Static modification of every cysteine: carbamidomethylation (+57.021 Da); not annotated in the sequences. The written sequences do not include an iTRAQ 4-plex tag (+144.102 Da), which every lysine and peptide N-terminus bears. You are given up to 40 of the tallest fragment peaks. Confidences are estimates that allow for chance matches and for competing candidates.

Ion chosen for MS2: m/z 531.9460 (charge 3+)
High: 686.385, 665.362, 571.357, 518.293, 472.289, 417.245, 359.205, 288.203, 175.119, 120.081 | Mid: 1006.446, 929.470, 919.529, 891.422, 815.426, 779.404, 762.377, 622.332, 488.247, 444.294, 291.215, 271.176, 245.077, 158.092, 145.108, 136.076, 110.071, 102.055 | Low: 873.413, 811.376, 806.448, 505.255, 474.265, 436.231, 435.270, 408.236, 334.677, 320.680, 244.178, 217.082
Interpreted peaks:
175.119 y1
288.203 y2
417.245 y3
518.293 y4
665.362 y5
779.404 y6
244.178 b1
359.205 b2
472.289 b3
571.357 b4
686.385 b5
815.426 b6
929.470 b7
158.092 y1-NH3
271.176 y2-NH3
762.377 y6-NH3
891.422 y7-NH3
1006.446 y8-NH3
444.294 a3
217.082 internal-DE-CO
245.077 internal-DE
102.055 imm. E
120.081 imm. F
145.108 tag ion
Match: VDLVDENFTELR
Estimated confidence: 99%
Elemental formula: C67[13C]3H112N17[15N]O24
Calculated mass: 1592.8168 Da
Bonds covered: 11 of 11
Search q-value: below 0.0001
Order not fixed by the main ion series: none

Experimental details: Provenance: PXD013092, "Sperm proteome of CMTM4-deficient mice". Biological source: Mus musculus. Sample details: material: sperm; itraq mix: Cmtm4 knockout and wild type. Digestion enzyme: trypsin. Data acquired on Q Exactive.